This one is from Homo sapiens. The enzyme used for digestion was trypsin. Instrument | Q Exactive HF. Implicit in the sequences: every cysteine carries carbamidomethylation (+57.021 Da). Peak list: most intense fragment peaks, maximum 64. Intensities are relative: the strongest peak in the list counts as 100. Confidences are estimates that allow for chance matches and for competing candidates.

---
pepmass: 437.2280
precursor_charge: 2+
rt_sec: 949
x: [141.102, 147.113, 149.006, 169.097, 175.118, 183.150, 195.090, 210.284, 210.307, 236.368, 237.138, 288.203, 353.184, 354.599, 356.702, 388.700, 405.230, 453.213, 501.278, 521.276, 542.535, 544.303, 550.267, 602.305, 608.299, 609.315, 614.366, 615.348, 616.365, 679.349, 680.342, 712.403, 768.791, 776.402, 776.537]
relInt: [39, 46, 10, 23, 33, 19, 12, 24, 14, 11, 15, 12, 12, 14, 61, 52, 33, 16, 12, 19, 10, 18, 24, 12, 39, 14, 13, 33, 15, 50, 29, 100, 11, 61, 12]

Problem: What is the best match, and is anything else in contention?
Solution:
  PPASNM[Oxidation]LK (very strong, 99%)

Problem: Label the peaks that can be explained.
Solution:
147.113  y1 +K
521.276  y4 +NM[Oxidation]L
608.299  y5 +S
679.349  y6 +A
776.402  y7 +P
388.700  y7(2+)
353.184  b4
615.348  y6-CH4SO
712.403  y7-CH4SO
356.702  y7-CH4SO(2+)
550.267  b6-CH4SO
405.230  parent-CH4SO(2+)

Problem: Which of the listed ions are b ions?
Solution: b4.

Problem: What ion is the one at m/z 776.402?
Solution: The peak at m/z 776.402 is y7: the last 7 residues (PASNMLK), charge 1+.